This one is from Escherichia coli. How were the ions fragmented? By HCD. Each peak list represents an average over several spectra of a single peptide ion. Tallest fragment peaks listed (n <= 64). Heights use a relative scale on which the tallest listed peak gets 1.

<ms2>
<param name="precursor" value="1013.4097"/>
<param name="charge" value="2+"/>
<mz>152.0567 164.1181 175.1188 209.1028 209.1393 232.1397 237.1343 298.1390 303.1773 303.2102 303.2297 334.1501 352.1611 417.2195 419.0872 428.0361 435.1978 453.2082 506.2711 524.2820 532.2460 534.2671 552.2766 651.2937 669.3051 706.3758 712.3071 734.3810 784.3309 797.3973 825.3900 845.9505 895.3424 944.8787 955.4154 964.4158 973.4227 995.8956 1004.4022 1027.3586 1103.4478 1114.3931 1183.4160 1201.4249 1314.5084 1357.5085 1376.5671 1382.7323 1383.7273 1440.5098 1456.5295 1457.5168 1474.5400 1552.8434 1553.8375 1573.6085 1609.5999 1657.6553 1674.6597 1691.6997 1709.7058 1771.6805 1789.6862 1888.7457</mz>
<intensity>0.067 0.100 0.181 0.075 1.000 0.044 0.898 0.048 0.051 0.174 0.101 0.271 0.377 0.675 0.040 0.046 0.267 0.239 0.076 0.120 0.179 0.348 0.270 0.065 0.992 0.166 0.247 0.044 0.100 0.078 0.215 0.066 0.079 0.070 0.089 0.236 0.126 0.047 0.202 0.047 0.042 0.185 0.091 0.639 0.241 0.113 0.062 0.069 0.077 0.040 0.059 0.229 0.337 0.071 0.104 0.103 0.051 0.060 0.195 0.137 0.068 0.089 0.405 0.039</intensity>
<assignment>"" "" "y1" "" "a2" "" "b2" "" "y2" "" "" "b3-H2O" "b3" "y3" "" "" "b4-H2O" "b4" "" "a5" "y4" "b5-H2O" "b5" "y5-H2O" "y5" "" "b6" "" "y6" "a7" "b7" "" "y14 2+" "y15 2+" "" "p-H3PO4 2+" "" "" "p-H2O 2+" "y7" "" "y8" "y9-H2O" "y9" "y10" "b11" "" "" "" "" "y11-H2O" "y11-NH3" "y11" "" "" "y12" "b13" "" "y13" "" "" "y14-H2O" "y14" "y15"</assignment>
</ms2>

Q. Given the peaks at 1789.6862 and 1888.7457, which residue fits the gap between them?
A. Observed difference: 99.0595. Matching residue: valine (V). Residue mass: 99.0684.

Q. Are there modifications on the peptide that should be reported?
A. Yes. Modification list: carbamidomethylation on C6 and phosphorylation on Y10.

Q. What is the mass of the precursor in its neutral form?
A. 2024.805 Da, where the mass equals 2 times (m/z − 1.00728).

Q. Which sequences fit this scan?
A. HVDTVC[+57.0215]ISSY[+79.9663]DHDNQR
Match confidence: almost certain
Other contenders: none in contention

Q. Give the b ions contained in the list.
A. b2, b3, b4, b5, b6, b7, b11 and b13.

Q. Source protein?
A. Xanthine-guanine phosphoribosyltransferase (gpt, P0A9M5), residues 54 to 69.

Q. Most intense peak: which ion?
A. What appears at m/z 209.1393 is a2, namely the first 2 residues (HV), charge 1+, minus CO.

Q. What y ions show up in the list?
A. y1, y2, y3, y4, y5, y6, y7, y8, y9, y10, y11, y12, y13, y14 and y15.